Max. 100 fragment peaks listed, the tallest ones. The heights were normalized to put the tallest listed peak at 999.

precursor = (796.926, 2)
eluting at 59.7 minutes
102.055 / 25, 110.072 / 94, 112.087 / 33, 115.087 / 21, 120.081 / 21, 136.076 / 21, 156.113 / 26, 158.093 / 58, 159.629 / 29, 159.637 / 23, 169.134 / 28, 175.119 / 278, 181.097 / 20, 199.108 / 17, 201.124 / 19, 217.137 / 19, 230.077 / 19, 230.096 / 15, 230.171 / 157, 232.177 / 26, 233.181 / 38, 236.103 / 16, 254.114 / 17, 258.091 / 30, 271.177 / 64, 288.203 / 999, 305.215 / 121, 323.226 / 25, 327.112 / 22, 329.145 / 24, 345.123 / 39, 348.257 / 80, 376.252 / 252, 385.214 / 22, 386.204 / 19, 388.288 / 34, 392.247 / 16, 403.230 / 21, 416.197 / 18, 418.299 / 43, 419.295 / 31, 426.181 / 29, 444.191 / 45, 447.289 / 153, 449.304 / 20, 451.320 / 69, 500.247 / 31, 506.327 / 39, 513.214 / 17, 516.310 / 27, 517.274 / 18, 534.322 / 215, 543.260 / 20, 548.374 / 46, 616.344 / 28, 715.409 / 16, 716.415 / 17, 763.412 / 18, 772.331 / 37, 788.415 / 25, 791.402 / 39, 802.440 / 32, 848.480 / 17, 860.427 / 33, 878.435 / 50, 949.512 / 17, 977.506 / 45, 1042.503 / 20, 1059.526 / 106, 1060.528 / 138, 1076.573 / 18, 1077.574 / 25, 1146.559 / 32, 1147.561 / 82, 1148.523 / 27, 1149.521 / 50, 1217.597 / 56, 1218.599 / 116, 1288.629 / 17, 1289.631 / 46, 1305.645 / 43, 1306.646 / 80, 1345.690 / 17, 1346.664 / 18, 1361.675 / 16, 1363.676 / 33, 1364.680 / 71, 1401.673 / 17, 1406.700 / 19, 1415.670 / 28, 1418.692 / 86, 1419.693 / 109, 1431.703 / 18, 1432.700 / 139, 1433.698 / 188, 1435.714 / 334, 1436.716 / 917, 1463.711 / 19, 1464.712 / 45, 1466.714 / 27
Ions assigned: immonium R-NH3 (112.087); y1-NH3 (158.093); y1 (175.119); internal ND (230.077); internal PC(cam)-CO (230.096); internal PC(cam) (258.091); y2-NH3 (271.177); y2 (288.203); tag ion (305.215); internal SPC(cam)-H2O (327.112); internal VND (329.145); internal SPC(cam) (345.123); a1 (348.257); b1 (376.252); y3-NH3 (386.204); y3 (403.230); a2 (419.295); internal PC(cam)SV (444.191); b2 (447.289); y4-NH3 (500.247); a3 (506.327); b3-H2O (516.310); y4 (517.274); b3 (534.322); internal PC(cam)SVV (543.260); y5 (616.344); y6 (715.409); a5 (763.412); p-NH3++ (788.415); b5 (791.402); y7 (802.440); b6-H2O (860.427); b6 (878.435); a7 (949.512); b7 (977.506); y9-NH3 (1042.503); y9 (1059.526); y9 iso1 (1060.528); b8 (1076.573); y10 (1146.559); y11 (1217.597); b10-NH3 (1288.629); b10 (1305.645)
Peptide call: (tmtpro)-AASPC(cam)SVVNDLR, 0.99
PTMs: a TMTpro tag on the N-terminus and carbamidomethylation on C5 | Calculated monoisotopic mass: 1591.8313 Da | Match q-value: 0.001 | From protein: Thimet oligopeptidase (THOP1, P52888) | Precursor neutral mass: 1591.837 Da | Order taken from the database: P4-C5

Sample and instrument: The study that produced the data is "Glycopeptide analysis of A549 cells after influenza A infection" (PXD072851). Sample conditions: organism: Homo sapiens; influenza A virus; strain: A549; material: cells; fraction: F14. Peptides were produced with trypsin as the protease. The experiment used HCD for fragmentation.